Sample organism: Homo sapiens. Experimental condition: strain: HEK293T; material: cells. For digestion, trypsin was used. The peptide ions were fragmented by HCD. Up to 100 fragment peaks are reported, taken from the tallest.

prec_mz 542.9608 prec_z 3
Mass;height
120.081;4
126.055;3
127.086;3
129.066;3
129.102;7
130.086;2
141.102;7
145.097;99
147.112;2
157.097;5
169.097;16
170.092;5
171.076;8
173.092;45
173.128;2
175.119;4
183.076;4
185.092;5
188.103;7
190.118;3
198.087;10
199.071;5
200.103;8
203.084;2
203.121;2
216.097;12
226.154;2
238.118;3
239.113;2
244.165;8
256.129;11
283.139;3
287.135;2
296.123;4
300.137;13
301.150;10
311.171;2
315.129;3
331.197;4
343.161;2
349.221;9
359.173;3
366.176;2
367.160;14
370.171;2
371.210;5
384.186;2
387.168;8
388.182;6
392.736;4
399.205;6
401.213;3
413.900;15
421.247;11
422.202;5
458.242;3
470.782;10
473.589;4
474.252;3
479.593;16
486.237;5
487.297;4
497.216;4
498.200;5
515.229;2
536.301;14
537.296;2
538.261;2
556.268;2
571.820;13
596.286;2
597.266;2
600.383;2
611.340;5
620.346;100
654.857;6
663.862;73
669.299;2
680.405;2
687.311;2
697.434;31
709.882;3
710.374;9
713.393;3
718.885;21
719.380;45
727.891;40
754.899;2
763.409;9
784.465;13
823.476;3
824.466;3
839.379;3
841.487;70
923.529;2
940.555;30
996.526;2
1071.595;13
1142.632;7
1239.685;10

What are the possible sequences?
TAQSPAMVGSPIRSPK
Confidence: 99%

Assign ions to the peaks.
y1 147.112
y2 244.165
y3 331.197
y4 487.297
y5 600.383
y6 697.434
y6 2+ 349.221
y7 784.465
y7 2+ 392.736
y8 841.487
y8 2+ 421.247
y9 940.555
y9 2+ 470.782
y10 1071.595
y10 2+ 536.301
y11 1142.632
y11 2+ 571.820
y12 1239.685
y12 2+ 620.346
y13 2+ 663.862
y14 2+ 727.891
y15 2+ 763.409
b2 173.092
b3 301.150
b4 388.182
b6 556.268
b7 687.311
y1-H2O 129.102
y1-NH3 130.086
y2-H2O 226.154
y3-H2O 2+ 157.097
y6-NH3 680.405
y8-H2O 823.476
y8-NH3 824.466
y9-NH3 923.529
y12-H2O 2+ 611.340
y13-H2O 2+ 654.857
y14-H2O 2+ 718.885
y14-NH3 2+ 719.380
y15-NH3 2+ 754.899
b3-H2O 283.139
b4-H2O 370.171
b6-H2O 538.261
b7-H2O 669.299
a2 145.097
internal-PA-CO 141.102
internal-PA 169.097
internal-SP 185.092
internal-QS-CO 188.103
internal-QS-H2O 198.087
internal-AQ 200.103
internal-AM 203.084
internal-QS 216.097
internal-SPA-H2O 238.118
internal-SPA 256.129
internal-AQS 287.135
internal-PAM 300.137
internal-AMVG 359.173
internal-AQSP 384.186
internal-SPAM 387.168
internal-PAMV 399.205

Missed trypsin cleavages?
Yes: after R13 (1 in all).

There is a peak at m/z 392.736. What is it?
m/z 392.736, ion y7 2+, the last 7 residues (SPIRSPK), charge 2+.